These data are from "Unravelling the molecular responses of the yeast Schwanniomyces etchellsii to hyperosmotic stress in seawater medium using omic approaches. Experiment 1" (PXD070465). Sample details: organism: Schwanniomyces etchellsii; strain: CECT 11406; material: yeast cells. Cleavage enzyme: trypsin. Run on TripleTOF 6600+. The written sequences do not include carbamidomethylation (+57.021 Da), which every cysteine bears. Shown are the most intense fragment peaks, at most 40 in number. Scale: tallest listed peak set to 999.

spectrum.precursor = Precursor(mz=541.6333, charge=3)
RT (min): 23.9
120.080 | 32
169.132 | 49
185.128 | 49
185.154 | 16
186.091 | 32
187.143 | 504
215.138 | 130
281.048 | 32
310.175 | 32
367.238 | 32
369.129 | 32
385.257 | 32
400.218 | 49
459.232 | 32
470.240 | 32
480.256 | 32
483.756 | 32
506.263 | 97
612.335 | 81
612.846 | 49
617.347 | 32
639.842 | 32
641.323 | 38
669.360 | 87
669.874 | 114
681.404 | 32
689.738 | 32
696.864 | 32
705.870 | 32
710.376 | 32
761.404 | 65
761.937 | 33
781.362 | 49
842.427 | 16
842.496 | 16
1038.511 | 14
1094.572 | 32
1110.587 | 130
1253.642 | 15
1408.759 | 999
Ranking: {"TLANLVSTSLYERR": 0.90}
Molecular formula: C70H119N21O23
Monoisotopic mass: 1621.8788 Da
Precursor mass error: -0.4 ppm
Matched intensity: 66%
Neutral mass: 1621.878 Da
Order not fixed by the main ion series: T1-L2, S7-R14
Peak labels: 185.128 [int(LA)] | 187.143 [a2] | 215.138 [b2] | 400.218 [b4] | 506.263 [y8++] | 612.335 [y10++] | 669.360 [y11++] | 1110.587 [y9] | 1408.759 [y12]